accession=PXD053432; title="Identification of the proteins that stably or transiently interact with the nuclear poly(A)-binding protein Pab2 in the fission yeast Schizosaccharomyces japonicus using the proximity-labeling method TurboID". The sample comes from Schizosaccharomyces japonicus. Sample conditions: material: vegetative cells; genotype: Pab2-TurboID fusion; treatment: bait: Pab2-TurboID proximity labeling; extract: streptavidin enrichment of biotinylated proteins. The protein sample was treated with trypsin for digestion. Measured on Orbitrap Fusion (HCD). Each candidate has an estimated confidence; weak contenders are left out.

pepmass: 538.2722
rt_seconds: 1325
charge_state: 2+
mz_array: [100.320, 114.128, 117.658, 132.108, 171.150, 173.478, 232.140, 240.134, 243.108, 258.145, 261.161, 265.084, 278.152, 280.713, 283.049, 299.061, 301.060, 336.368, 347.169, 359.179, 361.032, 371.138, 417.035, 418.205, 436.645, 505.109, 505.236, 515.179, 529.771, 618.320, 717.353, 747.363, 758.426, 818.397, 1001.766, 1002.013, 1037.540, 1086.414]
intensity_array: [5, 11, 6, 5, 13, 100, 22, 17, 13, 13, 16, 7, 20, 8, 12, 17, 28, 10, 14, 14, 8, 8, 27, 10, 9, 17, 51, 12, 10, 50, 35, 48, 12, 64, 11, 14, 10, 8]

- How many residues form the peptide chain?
  Residues: 11.

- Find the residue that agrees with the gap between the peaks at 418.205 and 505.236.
  The spacing of 87.031 matches serine (S), whose residue mass is 87.032.

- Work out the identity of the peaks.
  [(232.140, "y2+"), (240.134, "b3-H2O+"), (258.145, "b3+"), (347.169, "y3+"), (418.205, "y4+"), (505.236, "y5+"), (618.320, "y6+"), (747.363, "y7+"), (818.397, "y8+")]

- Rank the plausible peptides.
  1. ASVAELSAN[Deamidated]GR: 99%

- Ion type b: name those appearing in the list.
  b3.

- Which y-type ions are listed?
  y2, y3, y4, y5, y6, y7 and y8.

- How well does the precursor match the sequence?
  Taking 538.2726 as the calculated m/z, the error equals -0.7 ppm.